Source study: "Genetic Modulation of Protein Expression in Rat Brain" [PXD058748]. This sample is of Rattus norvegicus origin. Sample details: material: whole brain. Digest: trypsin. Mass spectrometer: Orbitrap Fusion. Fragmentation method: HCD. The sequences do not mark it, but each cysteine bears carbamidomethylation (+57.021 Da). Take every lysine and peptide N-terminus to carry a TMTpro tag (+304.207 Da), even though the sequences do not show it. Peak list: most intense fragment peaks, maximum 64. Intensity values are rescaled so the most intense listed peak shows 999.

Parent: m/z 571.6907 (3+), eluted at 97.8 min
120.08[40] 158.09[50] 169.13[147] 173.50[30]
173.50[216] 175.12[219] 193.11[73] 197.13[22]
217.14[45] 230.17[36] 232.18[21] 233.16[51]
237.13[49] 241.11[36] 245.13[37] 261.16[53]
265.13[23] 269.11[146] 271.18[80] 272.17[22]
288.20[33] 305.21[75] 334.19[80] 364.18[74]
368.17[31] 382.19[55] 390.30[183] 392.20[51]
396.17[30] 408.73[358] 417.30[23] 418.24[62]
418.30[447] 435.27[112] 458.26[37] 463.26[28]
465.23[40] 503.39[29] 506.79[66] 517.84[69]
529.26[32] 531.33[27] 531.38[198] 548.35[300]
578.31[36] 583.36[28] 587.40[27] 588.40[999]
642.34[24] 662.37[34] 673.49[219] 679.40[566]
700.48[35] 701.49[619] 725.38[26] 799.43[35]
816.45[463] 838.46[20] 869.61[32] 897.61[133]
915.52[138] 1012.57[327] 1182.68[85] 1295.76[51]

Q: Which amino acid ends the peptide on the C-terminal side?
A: Arginine, R.

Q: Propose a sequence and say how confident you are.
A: LIGLPVHMLFLR
Confidence in the match: very high

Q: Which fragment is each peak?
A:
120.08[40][Imm-F] 158.09[50][y_1-NH3] 169.13[147][int PV-CO] 173.50[30][unknown]
173.50[216][unknown] 175.12[219][y_1] 193.11[73][unknown] 197.13[22][int PV]
217.14[45][int ML-CO] 230.17[36][unknown] 232.18[21][unknown] 233.16[51][int LF-CO]
237.13[49][int VH] 241.11[36][int HM-CO] 245.13[37][int ML] 261.16[53][int LF]
265.13[23][unknown] 269.11[146][int HM] 271.18[80][y_2-NH3] 272.17[22][unknown]
288.20[33][y_2] 305.21[75][whole tag] 334.19[80][int PVH] 364.18[74][unknown]
368.17[31][int VHM] 382.19[55][int HML] 390.30[183][a_1] 392.20[51][int MLF]
396.17[30][unknown] 408.73[358][y_6 2+] 417.30[23][unknown] 418.24[62][y_3-NH3]
418.30[447][b_1] 435.27[112][y_3] 458.26[37][y_7 2+] 463.26[28][unknown]
465.23[40][int PVHM] 503.39[29][a_2] 506.79[66][y_8 2+] 517.84[69][b_7 2+]
529.26[32][int HMLF] 531.33[27][y_4-NH3] 531.38[198][b_2] 548.35[300][y_4]
578.31[36][int PVHML] 583.36[28][b_8 2+] 587.40[27][unknown] 588.40[999][b_3]
642.34[24][unknown] 662.37[34][y_5-NH3] 673.49[219][a_4] 679.40[566][y_5]
700.48[35][unknown] 701.49[619][b_4] 725.38[26][int PVHMLF] 799.43[35][y_6-NH3]
816.45[463][y_6] 838.46[20][unknown] 869.61[32][a_6] 897.61[133][b_6]
915.52[138][y_7] 1012.57[327][y_8] 1182.68[85][y_10] 1295.76[51][y_11]

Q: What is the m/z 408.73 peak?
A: The signal at m/z 408.73 is annotated y_6 2+: the last 6 residues (HMLFLR), charge 2+.

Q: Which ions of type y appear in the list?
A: y1, y2, y3, y4, y5, y6, y7, y8, y10 and y11.

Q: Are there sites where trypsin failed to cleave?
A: No, none.

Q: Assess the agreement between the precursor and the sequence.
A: A theoretical m/z of 571.6905 puts the error at +0.4 ppm.